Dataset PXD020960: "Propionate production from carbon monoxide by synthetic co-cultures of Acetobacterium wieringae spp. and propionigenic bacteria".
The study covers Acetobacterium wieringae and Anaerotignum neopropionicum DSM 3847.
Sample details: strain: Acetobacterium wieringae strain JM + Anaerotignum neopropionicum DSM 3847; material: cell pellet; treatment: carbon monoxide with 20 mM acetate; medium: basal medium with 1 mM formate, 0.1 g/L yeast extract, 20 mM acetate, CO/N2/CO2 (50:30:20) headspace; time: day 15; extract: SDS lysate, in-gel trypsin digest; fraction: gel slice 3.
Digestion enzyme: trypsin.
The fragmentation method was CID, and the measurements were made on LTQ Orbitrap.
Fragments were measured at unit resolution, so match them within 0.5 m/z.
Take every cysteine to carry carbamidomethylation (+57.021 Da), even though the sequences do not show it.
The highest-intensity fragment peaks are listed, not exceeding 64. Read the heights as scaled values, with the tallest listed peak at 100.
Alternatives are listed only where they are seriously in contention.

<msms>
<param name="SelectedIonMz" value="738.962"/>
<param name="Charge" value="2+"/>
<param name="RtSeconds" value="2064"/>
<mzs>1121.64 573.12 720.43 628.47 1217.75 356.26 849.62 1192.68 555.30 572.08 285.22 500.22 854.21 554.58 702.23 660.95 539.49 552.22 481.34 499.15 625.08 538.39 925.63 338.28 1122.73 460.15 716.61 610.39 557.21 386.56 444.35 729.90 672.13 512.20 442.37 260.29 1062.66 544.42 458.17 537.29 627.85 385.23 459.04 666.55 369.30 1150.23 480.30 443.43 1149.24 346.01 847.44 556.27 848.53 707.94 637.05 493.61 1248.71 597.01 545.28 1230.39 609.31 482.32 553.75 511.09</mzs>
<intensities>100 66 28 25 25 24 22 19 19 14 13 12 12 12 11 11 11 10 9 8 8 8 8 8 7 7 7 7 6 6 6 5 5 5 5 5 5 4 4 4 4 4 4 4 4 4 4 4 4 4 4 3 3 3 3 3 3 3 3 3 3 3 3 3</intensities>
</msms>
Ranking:
* VGKAPVAILPGVDIK (prob. 0.99)
Modified residues: none
Monoisotopic mass: 1475.9076 Da
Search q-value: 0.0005
Organism: Acetobacterium wieringae
Labelled peaks: 260.29 -> y2; 285.22 -> b3; 338.28 -> b4-H2O; 356.26 -> b4; 552.22 -> b6 or b12²⁺; 597.01 -> y12²⁺; 610.39 -> y6-H2O; 628.47 -> y6; 660.95 -> y13²⁺; 849.62 -> b9; 925.63 -> y9; 1121.64 -> y11; 1122.73 -> y11 13C; 1192.68 -> y12; 1217.75 -> b13